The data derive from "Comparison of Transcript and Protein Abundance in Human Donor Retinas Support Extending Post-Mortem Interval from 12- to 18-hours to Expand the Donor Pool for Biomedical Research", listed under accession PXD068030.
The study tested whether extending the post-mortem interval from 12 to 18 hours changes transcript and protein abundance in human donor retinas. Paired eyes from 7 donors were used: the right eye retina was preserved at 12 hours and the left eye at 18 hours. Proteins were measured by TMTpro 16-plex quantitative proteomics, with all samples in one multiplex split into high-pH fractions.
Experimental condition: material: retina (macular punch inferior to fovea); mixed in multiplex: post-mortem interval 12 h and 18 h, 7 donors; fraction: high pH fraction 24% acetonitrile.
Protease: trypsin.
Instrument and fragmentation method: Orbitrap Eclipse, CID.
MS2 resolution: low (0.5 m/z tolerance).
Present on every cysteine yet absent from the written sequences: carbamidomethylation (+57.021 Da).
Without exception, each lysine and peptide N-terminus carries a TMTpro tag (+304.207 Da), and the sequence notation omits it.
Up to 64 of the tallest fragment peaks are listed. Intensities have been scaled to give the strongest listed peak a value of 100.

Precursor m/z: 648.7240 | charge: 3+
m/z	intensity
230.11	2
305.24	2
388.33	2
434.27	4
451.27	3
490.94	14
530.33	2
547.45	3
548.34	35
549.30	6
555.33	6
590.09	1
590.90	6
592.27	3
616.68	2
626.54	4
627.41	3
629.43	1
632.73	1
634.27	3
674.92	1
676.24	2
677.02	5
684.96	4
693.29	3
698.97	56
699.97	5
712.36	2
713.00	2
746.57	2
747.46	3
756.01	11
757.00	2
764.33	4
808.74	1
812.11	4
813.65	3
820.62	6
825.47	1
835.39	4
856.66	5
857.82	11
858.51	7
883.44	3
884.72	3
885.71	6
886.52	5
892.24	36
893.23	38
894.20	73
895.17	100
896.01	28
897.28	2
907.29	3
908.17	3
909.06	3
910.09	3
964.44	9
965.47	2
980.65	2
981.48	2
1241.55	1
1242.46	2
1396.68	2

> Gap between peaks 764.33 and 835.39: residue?
With a residue mass of 71.04, alanine (A) matches the gap of 71.06.

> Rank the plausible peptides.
{"ESATAAEKPK": "confident"}

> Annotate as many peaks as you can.
451.27	y_1
490.94	y_3++
530.33	y_2-H2O
548.34	y_2
549.30	y_2 isotope
555.33	y_4++
590.90	y_5++
592.27	b_3
626.54	y_6++
677.02	y_7++
693.29	b_4
698.97	b_8++
756.01	y_9++
764.33	b_5
835.39	b_6
964.44	b_7
965.47	b_7 isotope
1396.68	b_8

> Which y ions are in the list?
y1, y2, y3, y4, y5, y6, y7 and y9.